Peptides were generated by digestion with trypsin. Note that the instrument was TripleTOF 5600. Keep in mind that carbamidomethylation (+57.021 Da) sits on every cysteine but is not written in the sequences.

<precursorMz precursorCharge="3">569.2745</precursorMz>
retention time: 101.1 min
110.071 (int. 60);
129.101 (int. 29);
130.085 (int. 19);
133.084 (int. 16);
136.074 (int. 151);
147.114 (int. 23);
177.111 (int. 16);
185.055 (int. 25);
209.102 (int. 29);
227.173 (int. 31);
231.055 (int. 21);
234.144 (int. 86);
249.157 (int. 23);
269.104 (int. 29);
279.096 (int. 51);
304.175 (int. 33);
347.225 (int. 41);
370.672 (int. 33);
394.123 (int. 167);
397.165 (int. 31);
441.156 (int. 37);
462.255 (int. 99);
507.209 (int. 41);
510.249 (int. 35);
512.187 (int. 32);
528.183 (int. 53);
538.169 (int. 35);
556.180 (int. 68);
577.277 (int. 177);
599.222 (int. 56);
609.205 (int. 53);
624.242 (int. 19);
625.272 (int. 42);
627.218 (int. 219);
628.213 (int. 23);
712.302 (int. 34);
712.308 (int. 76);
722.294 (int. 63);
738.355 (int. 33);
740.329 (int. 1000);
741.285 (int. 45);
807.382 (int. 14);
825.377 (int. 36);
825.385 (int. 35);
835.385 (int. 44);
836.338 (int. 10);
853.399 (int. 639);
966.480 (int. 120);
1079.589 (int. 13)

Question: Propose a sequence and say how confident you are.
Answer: DN[Deamidated]GMHALIIYDDLSK - 95%

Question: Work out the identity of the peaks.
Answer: 147.114: y1 | 234.144: y2 | 347.225: y3 | 462.255: y4 | 577.277: y5 | 370.672: y6(2+) | 1079.589: y9 | 556.180: b5 | 627.218: b6 | 853.399: b8 | 966.480: b9 | 129.101: y1-H2O | 130.085: y1-NH3 | 538.169: b5-H2O | 609.205: b6-H2O | 722.294: b7-H2O | 835.385: b8-H2O | 528.183: a5 | 599.222: a6 | 825.385: a8 | 209.102: HA internal | 227.173: LI internal | 269.104: MH internal | 279.096: YD internal | 394.123: YDD internal | 397.165: GMHA internal | 441.156: N[Deamidated]GMH internal | 507.209: IYDD internal | 110.071: H immonium | 136.074: Y immonium

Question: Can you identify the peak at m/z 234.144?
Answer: You are looking at y2 at m/z 234.144, which corresponds to the last 2 residues (SK), charge 1+.

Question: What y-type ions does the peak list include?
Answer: y1, y2, y3, y4, y5, y6 and y9.